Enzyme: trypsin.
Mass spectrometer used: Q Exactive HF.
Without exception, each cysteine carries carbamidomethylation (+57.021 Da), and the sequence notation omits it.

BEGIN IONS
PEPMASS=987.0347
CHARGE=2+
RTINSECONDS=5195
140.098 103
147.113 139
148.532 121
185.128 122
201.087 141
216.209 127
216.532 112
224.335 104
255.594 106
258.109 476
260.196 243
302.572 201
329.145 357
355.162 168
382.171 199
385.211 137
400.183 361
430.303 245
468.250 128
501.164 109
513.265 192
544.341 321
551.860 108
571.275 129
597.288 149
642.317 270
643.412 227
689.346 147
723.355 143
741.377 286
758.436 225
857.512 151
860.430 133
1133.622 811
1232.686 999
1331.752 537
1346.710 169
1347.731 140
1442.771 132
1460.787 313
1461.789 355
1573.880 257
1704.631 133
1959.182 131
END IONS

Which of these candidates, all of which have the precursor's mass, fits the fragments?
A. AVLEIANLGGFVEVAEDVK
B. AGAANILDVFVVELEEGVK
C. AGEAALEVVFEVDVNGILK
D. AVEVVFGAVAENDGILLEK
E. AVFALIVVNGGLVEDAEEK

Option C: AGEAALEVVFEVDVNGILK. Counting the matched b and y ions gives 1 for A, 1 for B, 17 for C, 1 for D and 1 for E.

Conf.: almost certain
Assignments:
y1: 147.11
y2: 260.20
y4: 430.30
y5: 544.34
y6: 643.41
y7: 758.44
y8: 857.51
y10: 1133.62
y11: 1232.69
y12: 1331.75
y13: 1460.79
y14: 1573.88
b3: 258.11
b4: 329.15
b5: 400.18
b6: 513.27
b8: 741.38
y13-H2O: 1442.77
b5-H2O: 382.17
internal AL: 185.13
internal EA: 201.09
y13 iso1: 1461.79